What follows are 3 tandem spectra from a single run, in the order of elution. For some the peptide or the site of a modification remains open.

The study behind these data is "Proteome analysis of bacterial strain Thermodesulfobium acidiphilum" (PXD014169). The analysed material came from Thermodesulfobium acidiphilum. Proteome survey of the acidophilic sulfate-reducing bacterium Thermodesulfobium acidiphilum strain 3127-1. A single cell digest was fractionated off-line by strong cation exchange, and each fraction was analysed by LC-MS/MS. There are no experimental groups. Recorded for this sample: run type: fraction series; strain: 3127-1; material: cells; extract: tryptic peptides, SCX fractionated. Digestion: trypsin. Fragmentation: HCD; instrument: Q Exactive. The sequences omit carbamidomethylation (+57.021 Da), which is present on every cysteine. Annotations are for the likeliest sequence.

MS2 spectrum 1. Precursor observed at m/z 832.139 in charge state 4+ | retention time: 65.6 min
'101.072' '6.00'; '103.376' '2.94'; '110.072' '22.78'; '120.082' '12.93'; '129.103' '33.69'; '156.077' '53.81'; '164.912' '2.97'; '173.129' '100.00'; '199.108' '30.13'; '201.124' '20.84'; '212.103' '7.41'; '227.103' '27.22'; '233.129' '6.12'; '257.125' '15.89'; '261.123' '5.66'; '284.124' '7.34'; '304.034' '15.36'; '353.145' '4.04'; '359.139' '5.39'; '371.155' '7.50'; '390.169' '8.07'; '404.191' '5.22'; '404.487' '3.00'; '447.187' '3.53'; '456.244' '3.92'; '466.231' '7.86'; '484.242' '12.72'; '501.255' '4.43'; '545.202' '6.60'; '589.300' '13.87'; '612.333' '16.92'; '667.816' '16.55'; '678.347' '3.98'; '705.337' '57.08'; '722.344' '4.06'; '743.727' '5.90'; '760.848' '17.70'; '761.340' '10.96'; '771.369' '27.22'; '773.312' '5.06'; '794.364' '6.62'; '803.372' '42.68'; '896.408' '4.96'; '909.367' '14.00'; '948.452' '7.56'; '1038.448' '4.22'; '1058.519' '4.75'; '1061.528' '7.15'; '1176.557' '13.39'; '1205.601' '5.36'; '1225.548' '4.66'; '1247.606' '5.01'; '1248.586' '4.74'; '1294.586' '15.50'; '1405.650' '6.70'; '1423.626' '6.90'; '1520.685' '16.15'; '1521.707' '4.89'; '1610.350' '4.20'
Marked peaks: 110.072 imm. H, 120.082 imm. F, 156.077 y1, 173.129 a2, 199.108 internal PE-CO, 201.124 b2, 212.103 internal PN, 227.103 internal PE, 233.129 internal PY-CO, 257.125 y2, 261.123 internal PY, 284.124 internal PEG, 359.139 internal PNM(ox), 371.155 internal PEGS, 390.169 internal PYE, 404.191 y3, 447.187 internal PYEG, 456.244 a5, 466.231 b5-H2O, 484.242 b5, 545.202 internal PNM(ox)AD, 612.333 internal PEGSIK, 705.337 y6, 771.369 y14-CH4SO²⁺, 794.364 y14-H2O²⁺, 803.372 y14²⁺, 896.408 y16²⁺, 948.452 y8, 1061.528 y9, 1176.557 y10, 1247.606 y11
Interpretation: TVPEGSIKPYEGFEADPNM(ox)ADLDKPGFFTH
Confidence in the match: 0.90
Next best: none close
Modified residues: oxidation on M19 | Explained intensity: 70% | Bonds covered: 12 of 29 | Species: Thermodesulfobium acidiphilum | Precursor neutral mass: 3324.527 Da

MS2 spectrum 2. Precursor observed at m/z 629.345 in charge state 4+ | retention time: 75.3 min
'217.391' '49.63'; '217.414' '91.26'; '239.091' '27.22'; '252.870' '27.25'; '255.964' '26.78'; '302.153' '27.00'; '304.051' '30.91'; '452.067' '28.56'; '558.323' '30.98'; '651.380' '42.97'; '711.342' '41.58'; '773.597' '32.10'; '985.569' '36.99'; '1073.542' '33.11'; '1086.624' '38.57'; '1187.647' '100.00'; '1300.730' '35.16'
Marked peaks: 302.153 internal GMI, 558.323 y5, 711.342 b8-H2O, 985.569 y9, 1086.624 y10, 1187.647 y11, 1300.730 y12
Interpretation: SAVQNAASIAGMILTTNTLVADKPK
Confidence in the match: 0.60
Next best: none close
Precursor neutral mass: 2513.351 Da

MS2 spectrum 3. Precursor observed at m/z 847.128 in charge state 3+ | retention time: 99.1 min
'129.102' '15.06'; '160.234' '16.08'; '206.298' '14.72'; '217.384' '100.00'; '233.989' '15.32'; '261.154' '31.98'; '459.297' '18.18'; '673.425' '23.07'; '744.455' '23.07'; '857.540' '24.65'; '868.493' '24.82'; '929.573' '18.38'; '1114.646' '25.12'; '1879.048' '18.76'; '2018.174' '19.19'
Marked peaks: 129.102 y1-H2O, 261.154 y2, 459.297 y4, 673.425 y6, 744.455 y7, 857.540 y8, 868.493 b8, 1114.646 y11
Interpretation: N(deam)GKPMLIIAEDLEGEALATIVVNK
Confidence in the match: 0.90
Next best: none close
Modified residues: deamidation on N1 | Explained intensity: 48% | Bonds covered: 7 of 23 | Species: Thermodesulfobium acidiphilum | Precursor neutral mass: 2538.362 Da